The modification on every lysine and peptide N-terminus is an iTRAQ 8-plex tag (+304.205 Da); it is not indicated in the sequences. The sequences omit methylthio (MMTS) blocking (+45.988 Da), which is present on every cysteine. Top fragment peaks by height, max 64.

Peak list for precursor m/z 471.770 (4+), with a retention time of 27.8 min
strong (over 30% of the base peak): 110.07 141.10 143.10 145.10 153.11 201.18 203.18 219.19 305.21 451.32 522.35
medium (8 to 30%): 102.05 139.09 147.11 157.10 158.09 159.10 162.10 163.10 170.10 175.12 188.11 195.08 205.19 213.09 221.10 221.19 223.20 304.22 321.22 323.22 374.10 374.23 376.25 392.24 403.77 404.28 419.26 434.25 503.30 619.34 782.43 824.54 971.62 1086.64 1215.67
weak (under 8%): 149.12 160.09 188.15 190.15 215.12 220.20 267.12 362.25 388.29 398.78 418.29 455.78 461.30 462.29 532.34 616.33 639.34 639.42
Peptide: SKFDEM[Oxidation]AK - 90%; or SKFEDM[Oxidation]AK - 10%
More than one sequence is compatible with the scan.
Molecular formula: C62[13C]21H138N19[15N]3O24S; Calculated mass: 1883.0591 Da; Matched intensity: 23%; Cleavages seen: 6 of 7; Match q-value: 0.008; Protein's organism: Homo sapiens
Annotation for the leading candidate: y1 at 451.32, y2 at 522.35, b1 at 392.24, b2 at 824.54, b4 at 1086.64, b5 at 1215.67, b2-H2O 2+ at 403.77, Imm-E at 102.05, whole tag at 305.21

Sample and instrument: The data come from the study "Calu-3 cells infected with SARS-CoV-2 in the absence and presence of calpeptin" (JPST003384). The sample was obtained from Homo sapiens. Recorded for this sample: strain: Calu-3; material: cells. Digestion: trypsin. Spectrometer: TripleTOF 5600.